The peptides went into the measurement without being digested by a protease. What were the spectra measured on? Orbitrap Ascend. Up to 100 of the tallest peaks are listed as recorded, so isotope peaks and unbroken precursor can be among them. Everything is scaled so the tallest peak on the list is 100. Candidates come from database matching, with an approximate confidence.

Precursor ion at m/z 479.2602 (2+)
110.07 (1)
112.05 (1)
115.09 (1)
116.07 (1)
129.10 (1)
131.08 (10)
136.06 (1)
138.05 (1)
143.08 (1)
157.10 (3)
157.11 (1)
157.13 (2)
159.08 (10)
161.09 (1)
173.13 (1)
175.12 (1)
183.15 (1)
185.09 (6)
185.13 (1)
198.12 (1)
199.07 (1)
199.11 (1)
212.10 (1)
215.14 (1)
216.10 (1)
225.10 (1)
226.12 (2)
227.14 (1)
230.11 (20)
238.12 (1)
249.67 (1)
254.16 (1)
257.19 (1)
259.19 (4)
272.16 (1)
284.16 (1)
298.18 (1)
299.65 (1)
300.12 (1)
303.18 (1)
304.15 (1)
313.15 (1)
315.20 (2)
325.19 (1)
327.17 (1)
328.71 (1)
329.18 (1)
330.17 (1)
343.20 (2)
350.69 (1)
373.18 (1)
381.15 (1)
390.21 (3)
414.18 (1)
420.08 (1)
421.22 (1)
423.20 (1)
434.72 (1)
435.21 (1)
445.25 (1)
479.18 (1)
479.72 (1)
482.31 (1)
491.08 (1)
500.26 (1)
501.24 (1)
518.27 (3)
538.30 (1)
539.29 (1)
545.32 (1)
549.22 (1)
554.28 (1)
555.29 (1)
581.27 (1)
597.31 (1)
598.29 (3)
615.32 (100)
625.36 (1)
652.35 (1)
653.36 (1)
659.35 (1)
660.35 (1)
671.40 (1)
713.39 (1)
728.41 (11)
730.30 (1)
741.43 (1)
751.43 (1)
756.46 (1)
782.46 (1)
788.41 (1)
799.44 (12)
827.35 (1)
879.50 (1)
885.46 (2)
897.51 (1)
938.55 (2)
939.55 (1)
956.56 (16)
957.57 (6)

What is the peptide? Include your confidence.
1. SAALPQSQR: 99%

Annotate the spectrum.
115.09 (int. AA-CO); 131.08 (a(2)); 143.08 (int. AA); 157.11 (y(1)-H2O); 157.13 (int. AL-CO); 159.08 (b(2)); 175.12 (y(1)); 185.13 (int. AL); 198.12 (int. PQ-CO); 212.10 (b(3)-H2O); 216.10 (int. QS); 226.12 (int. PQ); 230.11 (b(3)); 299.65 (y(5)-NH3++); 303.18 (y(2)); 313.15 (int. PQS); 315.20 (a(4)); 325.19 (b(4)-H2O); 343.20 (b(4)); 373.18 (y(3)-NH3); 390.21 (y(3)); 500.26 (y(4)-H2O); 501.24 (y(4)-NH3); 518.27 (y(4)); 597.31 (y(5)-H2O); 598.29 (y(5)-NH3); 615.32 (y(5)); 728.41 (y(6)); 799.44 (y(7))